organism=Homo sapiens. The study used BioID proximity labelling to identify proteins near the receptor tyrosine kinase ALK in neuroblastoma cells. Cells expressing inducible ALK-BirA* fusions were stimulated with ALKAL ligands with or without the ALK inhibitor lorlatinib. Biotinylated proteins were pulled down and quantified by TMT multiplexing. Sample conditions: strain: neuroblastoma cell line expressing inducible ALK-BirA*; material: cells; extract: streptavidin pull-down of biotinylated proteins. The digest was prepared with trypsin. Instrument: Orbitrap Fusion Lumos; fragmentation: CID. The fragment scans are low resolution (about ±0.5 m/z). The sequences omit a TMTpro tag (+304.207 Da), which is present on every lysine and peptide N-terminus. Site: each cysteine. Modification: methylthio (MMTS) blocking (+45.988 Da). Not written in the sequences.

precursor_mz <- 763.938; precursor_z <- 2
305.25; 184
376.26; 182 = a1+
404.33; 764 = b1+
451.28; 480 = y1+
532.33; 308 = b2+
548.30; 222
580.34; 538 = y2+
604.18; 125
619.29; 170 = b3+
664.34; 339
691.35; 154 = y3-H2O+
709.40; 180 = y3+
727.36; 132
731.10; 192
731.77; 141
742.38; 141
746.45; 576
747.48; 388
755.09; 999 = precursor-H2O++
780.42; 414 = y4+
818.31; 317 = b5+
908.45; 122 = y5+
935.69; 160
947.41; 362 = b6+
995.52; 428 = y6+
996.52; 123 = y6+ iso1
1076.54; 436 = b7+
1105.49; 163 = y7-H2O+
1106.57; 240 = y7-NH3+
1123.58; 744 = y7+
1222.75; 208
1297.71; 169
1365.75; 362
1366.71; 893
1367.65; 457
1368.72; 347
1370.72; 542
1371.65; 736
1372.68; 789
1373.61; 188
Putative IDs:
* VQSQAEEK: near certain, 99%
Molecular formula: C53[13C]14H113N13[15N]4O22; Monoisotopic mass: 1525.8597 Da; Intensity explained: 49%; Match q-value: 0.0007; Organism: Homo sapiens; Precursor neutral mass: 1525.861 Da